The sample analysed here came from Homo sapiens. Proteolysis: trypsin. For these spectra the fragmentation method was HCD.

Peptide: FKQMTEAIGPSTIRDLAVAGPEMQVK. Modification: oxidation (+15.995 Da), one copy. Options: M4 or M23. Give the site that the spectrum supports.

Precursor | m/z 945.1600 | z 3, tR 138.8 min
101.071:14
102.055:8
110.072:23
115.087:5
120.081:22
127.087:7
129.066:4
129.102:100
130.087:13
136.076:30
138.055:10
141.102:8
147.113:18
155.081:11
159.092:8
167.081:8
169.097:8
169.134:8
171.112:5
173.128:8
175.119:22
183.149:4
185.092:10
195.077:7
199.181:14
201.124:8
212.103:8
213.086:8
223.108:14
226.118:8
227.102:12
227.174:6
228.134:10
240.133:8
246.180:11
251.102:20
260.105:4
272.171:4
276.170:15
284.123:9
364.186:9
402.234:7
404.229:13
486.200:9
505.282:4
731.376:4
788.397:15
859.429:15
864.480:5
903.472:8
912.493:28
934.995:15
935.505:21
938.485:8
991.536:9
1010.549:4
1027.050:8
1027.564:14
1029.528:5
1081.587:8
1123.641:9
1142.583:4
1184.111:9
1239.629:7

Localized to M4: FKQM[+15.9949]TEAIGPSTIRDLAVAGPEMQVK. There is a fit between y7 at 788.397, y8 at 859.429 and y18²⁺ at 934.995 and M4, and none between y7 at 788.397, y8 at 859.429 and y18²⁺ at 934.995 and M23.

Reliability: high, 99%
Peak labels: y1-H2O 129.102 | immonium F 120.081 | y1 147.113 | b2 276.170 | y18²⁺ 934.995 | y8 859.429 | y7 788.397 | immonium Q 101.071 | b3 404.229 | y1-NH3 130.087 | y2 246.180 | VAG internal 228.134 | PEMQ internal 486.200 | GPE internal 284.123 | y19²⁺ 991.536 | immonium E 102.055 | AGP internal 226.118 | b17²⁺ 938.485 | y20²⁺ 1027.050 | y12-H2O 1239.629 | y10 1029.528 | b11-CH4SO 1142.583 | y6 731.376 | y4 505.282